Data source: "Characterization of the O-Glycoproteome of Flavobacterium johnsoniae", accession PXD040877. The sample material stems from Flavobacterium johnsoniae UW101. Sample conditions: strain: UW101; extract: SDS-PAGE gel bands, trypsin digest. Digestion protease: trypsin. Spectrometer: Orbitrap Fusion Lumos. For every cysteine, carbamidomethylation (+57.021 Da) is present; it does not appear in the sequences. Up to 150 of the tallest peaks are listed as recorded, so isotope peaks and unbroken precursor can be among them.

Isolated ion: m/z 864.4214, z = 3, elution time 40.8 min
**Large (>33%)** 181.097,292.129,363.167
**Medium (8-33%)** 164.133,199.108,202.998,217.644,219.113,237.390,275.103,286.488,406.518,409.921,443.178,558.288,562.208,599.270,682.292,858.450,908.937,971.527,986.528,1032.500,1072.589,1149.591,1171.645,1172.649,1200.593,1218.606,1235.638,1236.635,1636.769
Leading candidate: YQAFFTPTEDGVYTIVM[+15.9949]QHTVK
Confidence in the match: 0.90
PTMs: oxidation on M17 | Elemental formula: C119H175N27O36S | Bonds covered: 6 of 21 | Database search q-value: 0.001 | Source protein: Peptidase family M1 possible nickel uptake system protein (Fjoh_2281, A5FHK8) | Position in protein: 91-112 | Precursor neutral mass: 2590.242 Da | Order taken from the database: Y1-Q2, F4-V12, V16-K22
Peak identities: 181.10 -> internal TP-H2O | 199.11 -> internal TP | 219.11 -> internal AF | 275.10 -> b2-NH3 | 292.13 -> b2 | 363.17 -> b3 | 443.18 -> internal PTED | 599.27 -> internal PTEDGV | 858.45 -> y7 | 908.94 -> y16-NH3^2+ | 971.53 -> y8 | 1032.50 -> y18-H2O^2+ | 1072.59 -> y9 | 1171.65 -> y10-CH4SO | 1172.65 -> y10-CH4SO isotope | 1218.61 -> y10-NH3 | 1235.64 -> y10 | 1236.64 -> y10 isotope